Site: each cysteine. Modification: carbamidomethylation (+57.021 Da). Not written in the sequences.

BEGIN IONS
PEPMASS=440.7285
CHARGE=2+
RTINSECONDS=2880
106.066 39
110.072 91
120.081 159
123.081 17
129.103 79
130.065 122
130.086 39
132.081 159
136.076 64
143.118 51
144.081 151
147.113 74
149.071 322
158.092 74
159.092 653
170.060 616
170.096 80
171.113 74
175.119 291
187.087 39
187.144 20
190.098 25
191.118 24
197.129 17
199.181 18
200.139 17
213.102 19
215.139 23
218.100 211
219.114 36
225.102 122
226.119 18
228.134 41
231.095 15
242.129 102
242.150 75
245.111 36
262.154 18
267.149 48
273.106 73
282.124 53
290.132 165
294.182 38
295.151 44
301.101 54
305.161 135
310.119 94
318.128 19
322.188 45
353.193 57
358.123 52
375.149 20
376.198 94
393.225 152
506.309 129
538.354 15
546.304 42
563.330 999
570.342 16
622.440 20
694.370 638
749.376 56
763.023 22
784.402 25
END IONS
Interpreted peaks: imm F (120.081), internal-GI-CO (143.118), y1-NH3 (158.092), imm W (159.092), internal-GI (171.113), y1 (175.119), internal-AF-CO (191.118), internal-AF (219.114), internal-GIA (242.150), a2 (290.132), y2-NH3 (305.161), b2 (318.128), y2 (322.188), b3 (375.149), y3-NH3 (376.198), y3 (393.225), y4 (506.309), y5-NH3 (546.304), y5 (563.330), y6 (694.370)
Potential peptides:
- WMGIAFR	very high
PTMs: none; Molecular formula: C42H61N11O8S; Calculated mass: 879.4425 Da; Precursor mass error: -0.1 ppm; Bonds covered: 6 of 6; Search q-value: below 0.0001; Source protein: Heterogeneous nuclear ribonucleoprotein U-like protein 1 (HNRNPUL1, Q9BUJ2); Organism: Homo sapiens; Measured neutral mass: 879.442 Da; Order not fixed by the main ion series: none

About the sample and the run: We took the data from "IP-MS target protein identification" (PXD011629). Sample conditions: material: SDS-PAGE gel band of immunoprecipitate; treatment: immunoprecipitation with monoclonal antibody; extract: antibody pull-down, in-gel digest. Protein digestion was performed with trypsin. The fragments were produced by HCD.